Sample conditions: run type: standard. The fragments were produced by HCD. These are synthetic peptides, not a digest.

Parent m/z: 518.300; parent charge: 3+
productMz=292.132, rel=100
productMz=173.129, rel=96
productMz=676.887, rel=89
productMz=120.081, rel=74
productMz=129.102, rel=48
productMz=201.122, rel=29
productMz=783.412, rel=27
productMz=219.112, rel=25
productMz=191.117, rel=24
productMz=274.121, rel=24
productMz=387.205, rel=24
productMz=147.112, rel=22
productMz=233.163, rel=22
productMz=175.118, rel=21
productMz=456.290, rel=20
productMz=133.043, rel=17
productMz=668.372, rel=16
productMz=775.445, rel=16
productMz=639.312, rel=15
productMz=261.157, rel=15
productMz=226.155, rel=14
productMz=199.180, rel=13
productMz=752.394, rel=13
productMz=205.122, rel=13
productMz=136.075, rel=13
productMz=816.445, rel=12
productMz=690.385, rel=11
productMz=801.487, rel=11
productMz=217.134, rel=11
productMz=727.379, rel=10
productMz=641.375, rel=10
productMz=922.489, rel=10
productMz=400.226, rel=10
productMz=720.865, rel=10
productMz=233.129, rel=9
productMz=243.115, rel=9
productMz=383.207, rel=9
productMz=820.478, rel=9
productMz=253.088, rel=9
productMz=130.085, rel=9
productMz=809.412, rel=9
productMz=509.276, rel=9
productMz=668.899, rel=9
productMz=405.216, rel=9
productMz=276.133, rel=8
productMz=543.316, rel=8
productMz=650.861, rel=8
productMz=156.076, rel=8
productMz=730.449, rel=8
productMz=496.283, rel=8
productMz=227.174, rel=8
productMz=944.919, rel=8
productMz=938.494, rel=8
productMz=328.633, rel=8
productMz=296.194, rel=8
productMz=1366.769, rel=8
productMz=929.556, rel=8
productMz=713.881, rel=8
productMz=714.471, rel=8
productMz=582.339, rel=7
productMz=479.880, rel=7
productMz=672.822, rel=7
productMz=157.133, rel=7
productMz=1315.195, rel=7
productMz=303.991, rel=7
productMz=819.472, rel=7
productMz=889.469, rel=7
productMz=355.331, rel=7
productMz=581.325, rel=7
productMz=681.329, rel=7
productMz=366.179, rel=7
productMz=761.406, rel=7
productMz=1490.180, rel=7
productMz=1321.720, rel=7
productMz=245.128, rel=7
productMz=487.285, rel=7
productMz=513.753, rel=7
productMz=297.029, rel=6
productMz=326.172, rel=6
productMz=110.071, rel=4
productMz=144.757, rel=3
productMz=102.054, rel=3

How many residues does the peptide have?
The peptide is 13 residues long.

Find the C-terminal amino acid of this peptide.
Lysine (K)

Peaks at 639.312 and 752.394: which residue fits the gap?
With a residue mass of 113.084, leucine or isoleucine (L/I) matches the gap of 113.082.

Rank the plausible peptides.
1) SLAIRFILTNYNK (99%)

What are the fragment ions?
{"147.112": "y1", "261.157": "y2", "639.312": "y5", "752.394": "y6", "641.375": "y10^2+", "676.887": "y11^2+", "201.122": "b2", "801.487": "b7", "129.102": "y1-H2O", "130.085": "y1-NH3", "668.372": "y11-NH3^2+", "173.129": "a2", "120.081": "imm F", "136.075": "imm Y"}

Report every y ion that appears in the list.
y1, y2, y5, y6, y10 and y11.

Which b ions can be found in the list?
b2 and b7.